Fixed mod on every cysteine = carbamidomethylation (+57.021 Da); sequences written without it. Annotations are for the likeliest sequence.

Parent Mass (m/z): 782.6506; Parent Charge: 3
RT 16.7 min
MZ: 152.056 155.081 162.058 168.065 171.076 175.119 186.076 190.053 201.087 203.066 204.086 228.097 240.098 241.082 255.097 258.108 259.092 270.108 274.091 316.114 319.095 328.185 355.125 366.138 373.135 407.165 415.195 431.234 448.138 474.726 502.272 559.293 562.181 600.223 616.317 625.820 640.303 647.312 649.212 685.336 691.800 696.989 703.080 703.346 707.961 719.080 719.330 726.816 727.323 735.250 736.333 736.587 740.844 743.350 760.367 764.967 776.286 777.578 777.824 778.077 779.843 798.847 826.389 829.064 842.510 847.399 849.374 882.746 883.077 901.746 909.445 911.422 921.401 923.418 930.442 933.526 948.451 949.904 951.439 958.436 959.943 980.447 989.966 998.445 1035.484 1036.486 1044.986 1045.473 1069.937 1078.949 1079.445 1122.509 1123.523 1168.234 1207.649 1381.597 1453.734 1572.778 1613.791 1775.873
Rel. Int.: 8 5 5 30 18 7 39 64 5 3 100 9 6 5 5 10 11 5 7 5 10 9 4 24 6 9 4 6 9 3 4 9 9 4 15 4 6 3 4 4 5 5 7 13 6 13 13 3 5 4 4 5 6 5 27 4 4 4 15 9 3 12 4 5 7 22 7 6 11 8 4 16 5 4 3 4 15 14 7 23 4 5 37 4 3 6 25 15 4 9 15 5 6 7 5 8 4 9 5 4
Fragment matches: {"190.053": "b(1)", "760.367": "y(8)", "847.399": "y(9)", "948.451": "y(10)", "616.317": "y(6)", "1079.445": "y(24) 2+ isotope", "949.904": "y(22) 2+", "703.346": "y(7)", "798.847": "y(18) 2+", "319.095": "b(2)", "1078.949": "y(24) 2+", "562.181": "b(5)", "559.293": "y(5)", "448.138": "b(3)", "1381.597": "y(15)", "175.119": "y(1)", "849.374": "y(19) 2+", "431.234": "y(3)", "373.135": "EEGG internal", "727.323": "y(16) 2+ isotope", "255.097": "b(2)-CH4SO", "921.401": "y(21) 2+", "316.114": "EEG internal", "743.350": "y(8)-NH3", "162.058": "a(1)", "1122.509": "y(12)", "649.212": "b(6)", "685.336": "y(7)-H2O", "1069.937": "y(24)-H2O 2+", "415.195": "y(9)-H2O 2+", "502.272": "y(4)", "1035.484": "y(11)", "474.726": "y(10) 2+", "930.442": "y(10)-H2O", "726.816": "y(16) 2+"}
Putative IDs: {"(ac)-M(ox)EEGGSTGSAGSDSSTSGSGGAQQR": "99%"}
Calculated mass: 2344.9310 Da; Share of listed intensity explained: 34%; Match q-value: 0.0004; Observed mass: 2344.930 Da; Order taken from the database: G8-S9, G11-D13

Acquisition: The digesting enzyme was trypsin. Peptide fragmentation: HCD.